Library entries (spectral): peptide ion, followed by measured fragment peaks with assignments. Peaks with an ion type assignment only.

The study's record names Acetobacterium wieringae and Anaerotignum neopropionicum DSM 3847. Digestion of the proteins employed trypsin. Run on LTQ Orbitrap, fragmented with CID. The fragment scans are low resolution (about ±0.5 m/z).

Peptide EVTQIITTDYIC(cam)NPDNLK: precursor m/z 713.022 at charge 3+
430.72 = 177 (y7++)
487.33 = 135 (y8++)
553.31 = 295 (b5-H2O+)
554.16 = 82 (b5-H2O+ isotope)
568.71 = 85 (y9++)
586.41 = 517 (y5+)
626.24 = 180 (y10++)
639.40 = 178 (b11++)
677.13 = 276 (y11++)
684.40 = 584 (b6+)
685.38 = 76 (b6+ isotope)
700.38 = 627 (y6+)
727.31 = 419 (y12++)
783.92 = 640 (y13++)
840.47 = 188 (y14++)
843.36 = 107 (y7-NH3+)
860.41 = 1000 (y7+)
861.53 = 90 (y7+ isotope)
973.43 = 135 (y8+)
Conf.: near certain, 99%

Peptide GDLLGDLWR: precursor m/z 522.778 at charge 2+
175.03 = 36 (y1+)
286.06 = 130 (b3+)
361.27 = 142 (y2+)
399.09 = 183 (b4+)
436.81 = 103 (y7++)
438.26 = 26 (b5-H2O+)
494.26 = 154 (y8++)
589.31 = 114 (y4+)
646.36 = 1000 (y5+)
684.35 = 99 (b7+)
759.40 = 334 (y6+)
Conf.: near certain, 99%